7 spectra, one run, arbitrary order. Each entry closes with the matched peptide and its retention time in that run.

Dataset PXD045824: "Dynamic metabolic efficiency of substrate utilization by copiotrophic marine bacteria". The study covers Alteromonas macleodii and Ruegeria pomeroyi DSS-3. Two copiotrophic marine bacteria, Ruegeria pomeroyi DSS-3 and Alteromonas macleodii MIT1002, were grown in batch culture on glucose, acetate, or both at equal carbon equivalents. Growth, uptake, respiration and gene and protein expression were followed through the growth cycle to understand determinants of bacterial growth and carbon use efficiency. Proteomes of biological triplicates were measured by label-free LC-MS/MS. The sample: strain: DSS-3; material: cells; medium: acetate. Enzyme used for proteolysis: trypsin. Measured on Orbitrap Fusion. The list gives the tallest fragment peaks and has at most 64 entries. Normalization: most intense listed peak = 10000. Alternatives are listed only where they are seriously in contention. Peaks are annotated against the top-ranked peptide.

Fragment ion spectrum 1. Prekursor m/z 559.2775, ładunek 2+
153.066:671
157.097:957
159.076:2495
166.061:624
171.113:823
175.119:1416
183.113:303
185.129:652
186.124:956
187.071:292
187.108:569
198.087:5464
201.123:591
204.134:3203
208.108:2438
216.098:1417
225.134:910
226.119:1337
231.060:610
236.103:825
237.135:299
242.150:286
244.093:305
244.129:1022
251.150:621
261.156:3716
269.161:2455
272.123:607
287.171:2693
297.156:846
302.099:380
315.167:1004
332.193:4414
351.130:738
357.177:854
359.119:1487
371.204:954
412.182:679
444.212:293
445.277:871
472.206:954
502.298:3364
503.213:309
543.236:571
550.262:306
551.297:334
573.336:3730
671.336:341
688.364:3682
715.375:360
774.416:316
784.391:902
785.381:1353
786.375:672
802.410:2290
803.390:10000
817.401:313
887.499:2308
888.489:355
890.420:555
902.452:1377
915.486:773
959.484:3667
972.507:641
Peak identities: 261.156: y2 +NK, 332.193: y3 +A, 445.277: y4 +L, 502.298: y5 +G, 573.336: y6 +A, 287.171: y6 2+, 688.364: y7 +D, 803.390: y8 +D, 902.452: y9 +V, 959.484: y10 +G, 159.076: b2 +GT, 216.098: b3 +G, 315.167: b4 +V, 244.129: y2-NH3, 671.336: y7-NH3, 785.381: y8-H2O, 198.087: b3-H2O, 297.156: b4-H2O, 412.182: b5-H2O, 157.097: internal GV, 171.113: internal GL, 185.129: internal LA, 187.071: internal DA, 231.060: internal DD, 242.150: internal AGL, 244.093: internal DAG, 272.123: internal GVD, 302.099: internal DDA, 357.177: internal DAGL, 359.119: internal DDAG
Best match: GTGVDDAGLANK
Confidence: near certain
RT: 44.7 min

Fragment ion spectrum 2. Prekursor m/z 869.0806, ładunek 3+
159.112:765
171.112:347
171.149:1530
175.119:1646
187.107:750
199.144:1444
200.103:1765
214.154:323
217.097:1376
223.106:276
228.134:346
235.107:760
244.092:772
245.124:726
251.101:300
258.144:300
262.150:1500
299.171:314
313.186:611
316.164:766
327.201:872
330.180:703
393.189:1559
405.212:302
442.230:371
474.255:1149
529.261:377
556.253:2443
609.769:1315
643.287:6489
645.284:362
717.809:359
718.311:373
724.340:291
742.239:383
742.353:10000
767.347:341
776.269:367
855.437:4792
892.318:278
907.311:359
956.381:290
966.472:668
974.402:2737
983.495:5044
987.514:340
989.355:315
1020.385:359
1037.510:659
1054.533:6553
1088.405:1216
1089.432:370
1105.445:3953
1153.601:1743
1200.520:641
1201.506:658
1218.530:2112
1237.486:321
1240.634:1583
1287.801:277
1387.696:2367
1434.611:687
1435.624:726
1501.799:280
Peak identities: 175.119: y1 +R, 262.150: y2 +S, 393.189: y3 +M, 556.253: y4 +Y, 643.287: y5 +S, 742.353: y6 +V, 855.437: y7 +I, 983.495: y8 +Q, 1054.533: y9 +A, 1153.601: y10 +V, 1240.634: y11 +S, 1387.696: y12 +F, 199.144: b2 +VV, 327.201: b3 +Q, 442.230: b4 +D, 529.261: b5 +S, 974.402: b9, 1105.445: b10 +M, 1218.530: b11 +I, 245.124: y2-NH3, 724.340: y6-H2O, 966.472: y8-NH3, 1037.510: y9-NH3, 1200.520: b11-H2O, 1201.506: b11-NH3, 1434.611: b13-H2O, 171.149: a2, 159.112: internal SV-CO, 171.112: internal VA, 187.107: internal SV, 200.103: internal AQ, 217.097: internal FS-H2O, 223.106: internal SY-CO, 228.134: internal VQ, 235.107: internal FS, 244.092: internal QD, 251.101: internal SY, 258.144: internal SVA, 299.171: internal VAQ, 313.186: internal AQI, 405.212: internal FSVA, 1435.624: b13-H2O isotope
Best match: VVQDSNTDDMIFSVAQIVSYMSR
Confidence: near certain
RT: 147.9 min

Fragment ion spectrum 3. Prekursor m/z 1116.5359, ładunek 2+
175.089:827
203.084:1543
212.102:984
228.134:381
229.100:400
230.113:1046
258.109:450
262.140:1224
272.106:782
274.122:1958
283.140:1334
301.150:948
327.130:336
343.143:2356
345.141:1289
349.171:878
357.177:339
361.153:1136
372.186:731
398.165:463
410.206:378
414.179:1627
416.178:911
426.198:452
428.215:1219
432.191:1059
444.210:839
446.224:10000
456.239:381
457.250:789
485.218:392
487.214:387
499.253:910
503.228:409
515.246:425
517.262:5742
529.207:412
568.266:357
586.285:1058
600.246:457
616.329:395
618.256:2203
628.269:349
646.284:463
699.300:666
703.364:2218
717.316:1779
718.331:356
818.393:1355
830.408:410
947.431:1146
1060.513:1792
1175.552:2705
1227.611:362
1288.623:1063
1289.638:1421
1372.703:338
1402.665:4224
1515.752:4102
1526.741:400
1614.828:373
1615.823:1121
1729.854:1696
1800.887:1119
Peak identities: 262.140: y2 +DK, 349.171: y3 +S, 446.224: y4 +P, 517.262: y5 +A, 616.329: y6 +V, 703.364: y7 +S, 818.393: y8 +D, 947.431: y9 +E, 1060.513: y10 +L, 1175.552: y11 +D, 1288.623: y12 +L, 1402.665: y13 +N, 1515.752: y14 +I, 1614.828: y15 +V, 1729.854: y16 +D, 1800.887: y17 +A, 203.084: b2 +MA, 274.122: b3 +A, 361.153: b4 +S, 432.191: b5 +A, 503.228: b6 +A, 618.256: b7 +D, 717.316: b8 +V, 830.408: b9 +I, 428.215: y4-H2O, 499.253: y5-H2O, 343.143: b4-H2O, 414.179: b5-H2O, 485.218: b6-H2O, 600.246: b7-H2O, 175.089: a2, 212.102: internal AAS-H2O, 228.134: internal IN, 230.113: internal AAS, 258.109: internal AAD, 301.150: internal AASA, 345.141: internal SAAD, 357.177: internal AADV, 1289.638: y12 isotope
Best match: MAASAADVINLDLEDSVAPSDK
Confidence: near certain
RT: 109.5 min

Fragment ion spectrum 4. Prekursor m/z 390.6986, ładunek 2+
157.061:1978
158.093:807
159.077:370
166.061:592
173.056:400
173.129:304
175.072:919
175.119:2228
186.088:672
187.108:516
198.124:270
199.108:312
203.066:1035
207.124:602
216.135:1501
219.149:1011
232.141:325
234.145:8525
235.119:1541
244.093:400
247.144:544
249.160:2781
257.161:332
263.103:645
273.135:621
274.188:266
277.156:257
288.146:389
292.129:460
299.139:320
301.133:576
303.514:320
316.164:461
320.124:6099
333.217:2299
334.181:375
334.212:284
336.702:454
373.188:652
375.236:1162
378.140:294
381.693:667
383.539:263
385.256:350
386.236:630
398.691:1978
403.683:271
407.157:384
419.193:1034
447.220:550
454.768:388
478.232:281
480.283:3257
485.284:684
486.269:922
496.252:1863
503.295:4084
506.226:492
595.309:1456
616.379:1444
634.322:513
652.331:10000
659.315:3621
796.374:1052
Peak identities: 234.145: y2 +SK, 333.217: y3 +V, 480.283: y4 +F, 595.309: y5 +D, 652.331: y6 +G, 186.088: b3 +GAG, 216.135: y2-H2O, 634.322: y6-H2O, 158.093: a3, 381.693: parent-H2O 2+, 244.093: internal AGD, 320.124: internal GDF, 419.193: internal GDFV
Best match: GAGDFVSK
Confidence: near certain
RT: 41.2 min

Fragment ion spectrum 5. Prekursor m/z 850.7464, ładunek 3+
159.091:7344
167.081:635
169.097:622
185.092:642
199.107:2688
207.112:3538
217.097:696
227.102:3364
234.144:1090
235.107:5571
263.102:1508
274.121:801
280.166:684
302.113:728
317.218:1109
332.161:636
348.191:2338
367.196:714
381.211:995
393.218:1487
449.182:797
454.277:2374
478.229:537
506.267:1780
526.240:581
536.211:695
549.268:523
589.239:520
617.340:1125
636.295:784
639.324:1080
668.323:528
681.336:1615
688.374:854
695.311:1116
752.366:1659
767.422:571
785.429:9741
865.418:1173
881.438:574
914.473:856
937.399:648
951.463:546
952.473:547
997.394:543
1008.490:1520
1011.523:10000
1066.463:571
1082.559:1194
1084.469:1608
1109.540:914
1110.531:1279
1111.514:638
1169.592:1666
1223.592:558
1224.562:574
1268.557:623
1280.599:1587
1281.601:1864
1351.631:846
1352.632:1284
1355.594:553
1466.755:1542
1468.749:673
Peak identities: 317.218: y3 +GLK, 454.277: y4 +H, 617.340: y5 +Y, 688.374: y6 +A, 785.429: y7 +P, 393.218: y7 2+, 914.473: y8 +E, 1011.523: y9 +P, 506.267: y9 2+, 1082.559: y10 +A, 1169.592: y11 +S, 1466.755: y14 +PSL, 263.102: b2 +FD, 449.182: b3 +W, 536.211: b4 +S, 937.399: b8, 1084.469: b9 +F, 1268.557: b11 +PS, 589.239: b5-H2O, 1066.463: b9-H2O, 235.107: a2, 167.081: internal PS-H2O, 169.097: internal AP, 185.092: internal PS, 199.107: internal PE-CO, 227.102: internal PE, 274.121: internal WS, 302.113: internal DW, 332.161: internal FPS, 478.229: internal SDKF, 526.240: internal PAYHG, 639.324: internal PAYHGL, 695.311: internal PEPAYH, 159.091: immonium W
Best match: FDWSASDKFPSLSAPEPAYHGLK
Confidence: near certain
Probably mixed in: SFLAGNTGAQAGGWFSK (2+, m/z 849.91): 234.144: y2, 348.191: b3, 381.211: y3, 681.336: y6, 752.366: y7, 951.463: y9, 1008.490: y10, 1109.540: y11, 1280.599: y13, 1351.631: y14
RT: 105.3 min

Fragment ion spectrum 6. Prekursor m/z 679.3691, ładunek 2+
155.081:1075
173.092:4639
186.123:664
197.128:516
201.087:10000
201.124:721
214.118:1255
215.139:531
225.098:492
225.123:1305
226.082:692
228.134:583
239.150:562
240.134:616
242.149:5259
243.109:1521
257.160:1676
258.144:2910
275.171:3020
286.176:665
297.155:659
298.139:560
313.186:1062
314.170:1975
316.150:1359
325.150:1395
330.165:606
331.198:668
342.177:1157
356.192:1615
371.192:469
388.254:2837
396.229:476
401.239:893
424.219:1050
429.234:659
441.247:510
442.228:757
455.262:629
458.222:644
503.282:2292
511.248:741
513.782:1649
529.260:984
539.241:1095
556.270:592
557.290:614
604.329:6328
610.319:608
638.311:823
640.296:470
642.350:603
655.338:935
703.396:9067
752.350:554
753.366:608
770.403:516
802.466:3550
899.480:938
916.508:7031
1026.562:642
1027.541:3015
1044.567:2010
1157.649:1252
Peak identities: 275.171: y2 +QK, 388.254: y3 +I, 503.282: y4 +D, 604.329: y5 +T, 703.396: y6 +V, 802.466: y7 +V, 916.508: y8 +N, 1044.567: y9 +Q, 1157.649: y10 +I, 201.087: b2 +AE, 314.170: b3 +I, 442.228: b4 +Q, 556.270: b5 +N, 655.338: b6 +V, 257.160: y2-H2O, 258.144: y2-NH3, 899.480: y8-NH3, 1026.562: y9-H2O, 1027.541: y9-NH3, 513.782: y9-H2O 2+, 424.219: b4-H2O, 539.241: b5-NH3, 638.311: b6-NH3, 173.092: a2, 286.176: a3, 186.123: internal NV-CO, 201.124: internal VT, 214.118: internal NV, 242.149: internal IQ, 243.109: internal QN, 298.139: internal VTD-H2O, 313.186: internal NVV, 316.150: internal VTD, 330.165: internal TDI, 342.177: internal QNV, 356.192: internal IQN, 371.192: internal EIQ, 429.234: internal VTDI, 441.247: internal QNVV, 455.262: internal IQNV, 458.222: internal TDIQ
Best match: AEIQNVVTDIQK
Confidence: near certain
RT: 81.2 min

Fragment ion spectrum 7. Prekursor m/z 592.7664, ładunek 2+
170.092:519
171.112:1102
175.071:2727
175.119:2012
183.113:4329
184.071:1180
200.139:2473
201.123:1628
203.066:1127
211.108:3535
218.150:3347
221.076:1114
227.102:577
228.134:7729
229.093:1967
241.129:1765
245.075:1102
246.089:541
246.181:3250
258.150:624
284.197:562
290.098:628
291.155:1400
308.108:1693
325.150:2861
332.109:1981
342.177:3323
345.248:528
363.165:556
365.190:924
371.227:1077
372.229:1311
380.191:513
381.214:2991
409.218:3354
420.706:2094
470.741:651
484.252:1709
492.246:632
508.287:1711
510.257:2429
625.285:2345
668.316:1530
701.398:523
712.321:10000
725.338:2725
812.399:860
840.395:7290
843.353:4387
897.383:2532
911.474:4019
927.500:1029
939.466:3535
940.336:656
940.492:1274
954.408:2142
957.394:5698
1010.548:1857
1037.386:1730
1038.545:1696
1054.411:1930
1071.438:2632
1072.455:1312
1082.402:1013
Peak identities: 218.150: y2 +AK, 381.214: y3 +Y, 510.257: y4 +E, 625.285: y5 +D, 712.321: y6 +S, 843.353: y7 +M, 957.394: y8 +N, 1071.438: y9 +N, 228.134: b2 +LN, 342.177: b3 +N, 201.123: y2-NH3, 492.246: y4-H2O, 1054.411: y9-NH3, 211.108: b2-NH3, 325.150: b3-NH3, 200.139: a2, 175.071: internal SD-CO, 203.066: internal SD, 229.093: internal NN, 245.075: internal DE, 246.089: internal NM, 332.109: internal SDE
Best match: LNNMSDEYAK
Confidence: near certain
Probably mixed in: TRPEPMQVVK (2+, m/z 592.83): 246.181: y2, 345.248: y3, 484.252: b4, 701.398: y6, 927.500: y8, 939.466: b8, 1038.545: b9
RT: 48.5 min